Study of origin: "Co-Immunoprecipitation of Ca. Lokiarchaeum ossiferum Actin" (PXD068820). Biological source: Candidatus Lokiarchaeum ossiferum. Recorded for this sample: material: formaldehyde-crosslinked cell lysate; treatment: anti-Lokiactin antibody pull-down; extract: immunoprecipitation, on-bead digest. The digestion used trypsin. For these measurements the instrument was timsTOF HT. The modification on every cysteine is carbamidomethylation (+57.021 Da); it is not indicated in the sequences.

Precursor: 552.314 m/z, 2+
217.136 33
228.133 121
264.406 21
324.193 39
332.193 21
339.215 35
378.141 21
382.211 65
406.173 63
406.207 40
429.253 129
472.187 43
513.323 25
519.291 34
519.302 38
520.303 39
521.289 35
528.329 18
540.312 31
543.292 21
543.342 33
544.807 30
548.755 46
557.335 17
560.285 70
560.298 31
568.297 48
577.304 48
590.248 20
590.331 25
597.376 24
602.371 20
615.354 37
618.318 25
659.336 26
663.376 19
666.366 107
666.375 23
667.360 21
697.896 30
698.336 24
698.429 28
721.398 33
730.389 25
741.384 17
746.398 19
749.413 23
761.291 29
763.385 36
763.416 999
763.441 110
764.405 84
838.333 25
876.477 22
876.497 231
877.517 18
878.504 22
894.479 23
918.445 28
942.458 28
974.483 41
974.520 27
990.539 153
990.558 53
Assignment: INLPFIAMGK (prob. 99%)
Mods: none
Elemental formula: C52H86N12O12S
Matched intensity: 52%
Backbone bonds with an ion: 6 of 9
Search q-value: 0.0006
Source protein: Chaperone protein DnaK (dnaK, A0ABY6HR90)
Location: 266-275
Taxon: Candidatus Lokiarchaeum
Peak assignments: 406.207 is y4 | 519.291 is y5 | 666.366 is y6 | 763.416 is y7 | 382.211 is y7²⁺ | 876.497 is y8 | 990.539 is y9 | 228.133 is b2 | 698.429 is b6 | 746.398 is y7-NH3 | 324.193 is b3-NH3 | 332.193 is internal-FIA | 560.285 is internal-PFIAM